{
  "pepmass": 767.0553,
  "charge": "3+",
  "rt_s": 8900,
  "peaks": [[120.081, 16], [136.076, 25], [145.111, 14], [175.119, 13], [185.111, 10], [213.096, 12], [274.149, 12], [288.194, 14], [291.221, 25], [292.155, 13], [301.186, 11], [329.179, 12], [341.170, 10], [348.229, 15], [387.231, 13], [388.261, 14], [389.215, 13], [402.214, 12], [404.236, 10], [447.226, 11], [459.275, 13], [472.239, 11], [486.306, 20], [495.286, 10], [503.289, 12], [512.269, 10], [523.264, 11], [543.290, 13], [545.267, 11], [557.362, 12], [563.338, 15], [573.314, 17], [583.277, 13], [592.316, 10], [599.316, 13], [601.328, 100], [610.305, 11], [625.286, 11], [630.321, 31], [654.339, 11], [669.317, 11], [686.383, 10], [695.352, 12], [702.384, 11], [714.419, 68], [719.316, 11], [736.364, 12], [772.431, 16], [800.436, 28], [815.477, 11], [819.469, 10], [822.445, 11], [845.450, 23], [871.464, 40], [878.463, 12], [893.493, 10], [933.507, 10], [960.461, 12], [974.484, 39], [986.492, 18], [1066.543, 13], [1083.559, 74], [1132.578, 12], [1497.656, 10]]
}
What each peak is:
175.12,y1 +R
459.28,y5
573.31,y6 +N
630.32,y7 +G
800.44,y9 +GL
871.46,y10 +A
986.49,y11 +D
1083.56,y12 +P
274.15,b1 +(itraq4)-E
387.23,b2 +L
486.31,b3 +V
601.33,b4 +D
714.42,b5 +I
845.45,b6 +M
974.48,b7 +E
1066.54,y12-NH3
654.34,y14-H2O²⁺
Candidate sequences: {"(itraq4)-ELVDIMELEPDAGLGNGGLGR": 0.99}
Molecular formula: C95[13C]3H163N26[15N]O34S
Precursor error: -9.0 ppm
Share of listed intensity explained: 48%
From protein: Alpha-1,4 glucan phosphorylase (DN052_05635, A0A2W1KJH2)
Protein positions: 114-134
Observed mass: 2298.144 Da

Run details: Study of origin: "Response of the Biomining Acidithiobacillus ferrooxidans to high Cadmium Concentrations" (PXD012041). Sample from Acidithiobacillus ferrooxidans ATCC 53993. Conditions of this sample: strain: ATCC 53993; material: cells; itraq mix: control (114), adapted to 100 mM CdSO4 (115), 60 min shock in 75 mM CdSO4 (116). Protease: trypsin. The instrument used was TripleTOF 5600.